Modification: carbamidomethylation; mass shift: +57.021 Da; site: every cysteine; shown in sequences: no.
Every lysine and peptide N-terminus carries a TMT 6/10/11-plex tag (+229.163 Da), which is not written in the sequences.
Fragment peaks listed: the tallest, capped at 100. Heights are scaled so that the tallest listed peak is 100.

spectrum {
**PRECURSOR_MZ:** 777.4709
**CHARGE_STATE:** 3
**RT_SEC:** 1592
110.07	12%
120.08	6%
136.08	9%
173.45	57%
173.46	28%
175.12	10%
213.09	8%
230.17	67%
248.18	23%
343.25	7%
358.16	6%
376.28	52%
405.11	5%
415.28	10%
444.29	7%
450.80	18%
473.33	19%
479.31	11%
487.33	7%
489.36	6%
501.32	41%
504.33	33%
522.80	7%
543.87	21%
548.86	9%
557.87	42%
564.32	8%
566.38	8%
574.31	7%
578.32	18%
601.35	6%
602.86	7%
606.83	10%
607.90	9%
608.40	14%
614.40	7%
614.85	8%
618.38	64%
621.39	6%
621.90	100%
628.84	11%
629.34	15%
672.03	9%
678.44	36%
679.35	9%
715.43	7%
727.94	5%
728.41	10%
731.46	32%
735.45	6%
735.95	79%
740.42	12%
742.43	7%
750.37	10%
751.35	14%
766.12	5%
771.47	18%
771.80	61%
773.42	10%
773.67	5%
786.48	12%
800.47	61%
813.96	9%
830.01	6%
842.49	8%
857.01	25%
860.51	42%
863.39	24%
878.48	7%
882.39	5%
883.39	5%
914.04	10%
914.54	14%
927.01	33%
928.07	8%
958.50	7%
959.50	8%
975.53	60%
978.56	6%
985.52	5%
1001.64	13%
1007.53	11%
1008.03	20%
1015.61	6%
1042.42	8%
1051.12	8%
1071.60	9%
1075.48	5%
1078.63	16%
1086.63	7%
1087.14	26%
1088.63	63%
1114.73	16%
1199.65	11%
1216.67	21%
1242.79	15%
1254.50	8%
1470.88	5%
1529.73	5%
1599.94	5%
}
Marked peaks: 376.28 -> y1, 504.33 -> y2, 618.38 -> y3, 731.46 -> y4, 860.51 -> y5, 975.53 -> y6, 1216.67 -> y8, 343.25 -> b1, 415.28 -> b3^2+, 450.80 -> b4^2+, 1001.64 -> b5, 501.32 -> b5^2+, 1114.73 -> b6, 557.87 -> b6^2+, 1242.79 -> b7, 621.90 -> b7^2+, 678.44 -> b8^2+, 1470.88 -> b9, 735.95 -> b9^2+, 1599.94 -> b10, 800.47 -> b10^2+, 857.01 -> b11^2+, 914.04 -> b12^2+, 601.35 -> y3-NH3, 842.49 -> y5-H2O, 958.50 -> y6-NH3, 1199.65 -> y8-NH3, 548.86 -> b6-H2O^2+, 771.47 -> parent-H2O^3+, 771.80 -> parent-NH3^3+, 358.16 -> internal LDE, 230.17 -> intact tag, 914.54 -> b12^2+ iso1, 959.50 -> y6-NH3 iso1
Proposed peptide: LKEATIQLDELNQK - 99%
Molecular formula: C95[13C]12H183N22[15N]3O31; Monoisotopic mass: 2329.3825 Da; Precursor error: +3.6 ppm; Explained intensity: 56%; Bonds covered: 12 of 13; From protein: Dynein axonemal heavy chain 10 (DNAH10, Q8IVF4); Residues: 3054-3067; Protein's organism: Homo sapiens; Measured neutral mass: 2329.391 Da

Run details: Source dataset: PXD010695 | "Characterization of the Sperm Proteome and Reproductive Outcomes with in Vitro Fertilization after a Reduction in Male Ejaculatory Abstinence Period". Sample from Homo sapiens. Sample details: material: sperm from semen; clinical group: normal. The proteins had been digested by trypsin. Tandem mass spectra were obtained on Orbitrap Fusion by means of HCD fragmentation.